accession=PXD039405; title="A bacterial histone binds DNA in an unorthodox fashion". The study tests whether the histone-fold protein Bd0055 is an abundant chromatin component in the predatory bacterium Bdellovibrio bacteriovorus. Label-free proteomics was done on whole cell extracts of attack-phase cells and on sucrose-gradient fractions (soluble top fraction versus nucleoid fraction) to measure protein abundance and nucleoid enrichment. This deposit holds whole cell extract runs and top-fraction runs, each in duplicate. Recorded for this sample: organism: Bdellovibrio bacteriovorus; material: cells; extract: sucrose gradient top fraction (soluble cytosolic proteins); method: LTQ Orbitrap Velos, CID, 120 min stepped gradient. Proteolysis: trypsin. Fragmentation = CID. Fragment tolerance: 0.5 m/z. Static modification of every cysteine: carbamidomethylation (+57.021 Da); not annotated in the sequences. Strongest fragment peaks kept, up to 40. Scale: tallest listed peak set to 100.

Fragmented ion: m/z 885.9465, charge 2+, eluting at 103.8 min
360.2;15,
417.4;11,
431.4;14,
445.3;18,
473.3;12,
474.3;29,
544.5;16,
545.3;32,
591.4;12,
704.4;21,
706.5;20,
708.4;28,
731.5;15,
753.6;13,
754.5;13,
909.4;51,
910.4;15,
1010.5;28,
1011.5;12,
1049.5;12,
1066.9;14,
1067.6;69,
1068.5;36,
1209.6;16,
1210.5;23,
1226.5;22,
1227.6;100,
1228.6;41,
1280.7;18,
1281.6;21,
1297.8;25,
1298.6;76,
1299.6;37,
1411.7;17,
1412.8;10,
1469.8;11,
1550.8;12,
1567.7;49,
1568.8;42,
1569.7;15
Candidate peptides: {"VFIIACGTSNYAGNVGK": 0.99}
Formula: C78H123N21O24S | Mass error: +0.8 ppm | Matched intensity: 86% | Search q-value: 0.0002 | Source protein: Glutamine--fructose-6-phosphate aminotransferase [isomerizing] (glmS, A0A1Z3N4T2) | Residues: 315-331 | Residues the ladder does not order: V1-I3, S9-N10, N14-V15, G16-K17
Assigned peaks:
360.2: b3
417.4: y4
445.3: a4
473.3: b4
474.3: y5
544.5: b5
545.3: y6
704.4: b6
706.5: y14^2+
708.4: y7
909.4: y9
910.4: y9 iso1
1010.5: y10
1011.5: y10 iso1
1049.5: y11-18
1067.6: y11
1068.5: y11 iso1
1209.6: b11-17
1210.5: y12-17
1226.5: b11
1227.6: y12
1228.6: y12 iso1
1281.6: y13-17
1298.6: y13
1299.6: y13 iso1
1411.7: y14
1412.8: y14 iso1
1550.8: b15-17
1567.7: b15
1568.8: b15 iso1